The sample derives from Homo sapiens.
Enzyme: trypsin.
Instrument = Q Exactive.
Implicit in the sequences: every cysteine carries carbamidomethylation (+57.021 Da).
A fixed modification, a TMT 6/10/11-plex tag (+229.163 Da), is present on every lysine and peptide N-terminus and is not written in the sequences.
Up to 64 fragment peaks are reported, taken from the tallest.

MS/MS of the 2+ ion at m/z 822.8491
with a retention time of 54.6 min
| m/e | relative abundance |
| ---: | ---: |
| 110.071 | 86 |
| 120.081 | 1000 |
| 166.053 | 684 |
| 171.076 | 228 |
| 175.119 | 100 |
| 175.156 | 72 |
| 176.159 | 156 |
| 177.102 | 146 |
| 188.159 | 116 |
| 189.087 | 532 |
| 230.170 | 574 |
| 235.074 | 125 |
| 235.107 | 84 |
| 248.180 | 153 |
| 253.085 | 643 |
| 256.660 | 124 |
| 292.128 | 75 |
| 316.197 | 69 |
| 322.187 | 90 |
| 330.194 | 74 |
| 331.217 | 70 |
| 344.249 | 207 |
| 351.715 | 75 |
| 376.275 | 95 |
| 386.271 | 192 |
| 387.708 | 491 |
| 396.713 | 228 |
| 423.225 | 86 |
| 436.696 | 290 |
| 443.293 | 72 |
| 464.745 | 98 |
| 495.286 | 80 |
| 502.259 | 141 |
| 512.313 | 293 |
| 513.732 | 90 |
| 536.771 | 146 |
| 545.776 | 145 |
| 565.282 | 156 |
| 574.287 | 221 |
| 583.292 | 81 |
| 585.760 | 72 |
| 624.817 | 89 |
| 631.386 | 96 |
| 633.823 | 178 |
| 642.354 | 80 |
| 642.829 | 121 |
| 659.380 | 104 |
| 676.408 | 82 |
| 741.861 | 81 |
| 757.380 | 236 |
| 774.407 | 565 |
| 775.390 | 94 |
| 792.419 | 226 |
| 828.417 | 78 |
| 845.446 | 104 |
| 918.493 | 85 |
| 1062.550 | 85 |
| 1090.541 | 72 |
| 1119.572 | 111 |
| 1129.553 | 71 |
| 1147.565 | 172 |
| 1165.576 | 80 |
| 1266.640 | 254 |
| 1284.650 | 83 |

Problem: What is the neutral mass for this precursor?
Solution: Using (m/z − 1.00728) × 2, the mass is 1643.684 Da.

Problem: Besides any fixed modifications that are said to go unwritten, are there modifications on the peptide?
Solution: Yes (phosphorylation on S3 and oxidation on M13).

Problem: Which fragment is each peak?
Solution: y1 = 166.053 | y2 = 253.085 | b1 = 386.271 | b2 = 443.293 | y2-CH4SO = 189.087 | y2-H2O = 235.074 | b3-H3PO4 = 512.313 | b4-H3PO4 = 659.380 | b5-H3PO4 = 774.407 | b6-H3PO4 = 845.446 | b6-H3PO4++ = 423.225 | b7-H2O++ = 513.732 | b8-H3PO4++ = 502.259 | b9-H3PO4 = 1090.541 | b9-H3PO4++ = 545.776 | b9-H2O++ = 585.760 | b10-H3PO4 = 1147.565 | b10-H3PO4++ = 574.287 | int. FS = 235.107 | int. SGF = 292.128 | Imm-F = 120.081 | tag ion = 230.170

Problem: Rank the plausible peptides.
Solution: RGS(ph)FDATGSGFSM(ox) (very high, 99%)

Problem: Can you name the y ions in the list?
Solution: y1 and y2.

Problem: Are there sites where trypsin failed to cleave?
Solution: The count is 1, after R1.